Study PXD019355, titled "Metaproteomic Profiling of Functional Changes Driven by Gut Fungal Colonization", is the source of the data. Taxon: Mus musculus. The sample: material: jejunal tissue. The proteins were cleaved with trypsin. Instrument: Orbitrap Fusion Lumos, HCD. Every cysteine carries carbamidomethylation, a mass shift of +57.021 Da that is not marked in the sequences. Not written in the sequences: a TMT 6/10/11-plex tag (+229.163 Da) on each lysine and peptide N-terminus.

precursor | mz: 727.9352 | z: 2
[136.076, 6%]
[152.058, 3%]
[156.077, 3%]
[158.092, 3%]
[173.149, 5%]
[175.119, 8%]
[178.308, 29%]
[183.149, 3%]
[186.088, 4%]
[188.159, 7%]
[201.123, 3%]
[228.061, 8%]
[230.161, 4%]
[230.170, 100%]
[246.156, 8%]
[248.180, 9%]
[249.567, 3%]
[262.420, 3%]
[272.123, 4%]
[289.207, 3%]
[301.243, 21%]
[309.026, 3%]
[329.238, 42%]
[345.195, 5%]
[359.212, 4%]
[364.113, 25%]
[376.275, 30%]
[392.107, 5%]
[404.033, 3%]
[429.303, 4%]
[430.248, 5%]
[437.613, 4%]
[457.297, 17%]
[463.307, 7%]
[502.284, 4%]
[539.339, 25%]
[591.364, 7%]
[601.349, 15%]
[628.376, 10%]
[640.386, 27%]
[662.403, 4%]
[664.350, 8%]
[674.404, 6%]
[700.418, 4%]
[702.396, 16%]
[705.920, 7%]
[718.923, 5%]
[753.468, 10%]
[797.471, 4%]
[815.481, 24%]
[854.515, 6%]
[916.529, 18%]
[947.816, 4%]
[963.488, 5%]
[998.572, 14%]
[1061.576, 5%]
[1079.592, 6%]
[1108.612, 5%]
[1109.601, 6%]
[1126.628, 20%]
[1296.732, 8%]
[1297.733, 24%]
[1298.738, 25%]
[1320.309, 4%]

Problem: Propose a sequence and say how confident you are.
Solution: VQGSTLTYK
How sure: 99%

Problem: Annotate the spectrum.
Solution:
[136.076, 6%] immonium Y
[152.058, 3%] unknown
[156.077, 3%] unknown
[158.092, 3%] int QG-CO
[173.149, 5%] unknown
[175.119, 8%] unknown
[178.308, 29%] unknown
[183.149, 3%] unknown
[186.088, 4%] int QG
[188.159, 7%] unknown
[201.123, 3%] unknown
[228.061, 8%] unknown
[230.161, 4%] unknown
[230.170, 100%] intact tag
[246.156, 8%] unknown
[248.180, 9%] unknown
[249.567, 3%] unknown
[262.420, 3%] unknown
[272.123, 4%] unknown
[289.207, 3%] unknown
[301.243, 21%] a(1)
[309.026, 3%] unknown
[329.238, 42%] b(1)
[345.195, 5%] unknown
[359.212, 4%] unknown
[364.113, 25%] unknown
[376.275, 30%] y(1)
[392.107, 5%] unknown
[404.033, 3%] unknown
[429.303, 4%] a(2)
[430.248, 5%] unknown
[437.613, 4%] unknown
[457.297, 17%] b(2)
[463.307, 7%] unknown
[502.284, 4%] unknown
[539.339, 25%] y(2)
[591.364, 7%] unknown
[601.349, 15%] b(4)
[628.376, 10%] unknown
[640.386, 27%] y(3)
[662.403, 4%] unknown
[664.350, 8%] unknown
[674.404, 6%] a(5)
[700.418, 4%] unknown
[702.396, 16%] b(5)
[705.920, 7%] unknown
[718.923, 5%] precursor-H2O++
[753.468, 10%] y(4)
[797.471, 4%] b(6)-H2O
[815.481, 24%] b(6)
[854.515, 6%] y(5)
[916.529, 18%] b(7)
[947.816, 4%] unknown
[963.488, 5%] unknown
[998.572, 14%] y(7)
[1061.576, 5%] b(8)-H2O
[1079.592, 6%] b(8)
[1108.612, 5%] y(8)-H2O
[1109.601, 6%] y(8)-NH3
[1126.628, 20%] y(8)
[1296.732, 8%] unknown
[1297.733, 24%] unknown
[1298.738, 25%] unknown
[1320.309, 4%] unknown

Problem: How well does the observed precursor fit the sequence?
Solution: A theoretical m/z of 727.9346 puts the error at +0.8 ppm.

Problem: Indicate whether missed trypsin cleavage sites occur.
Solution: Missed sites: 0.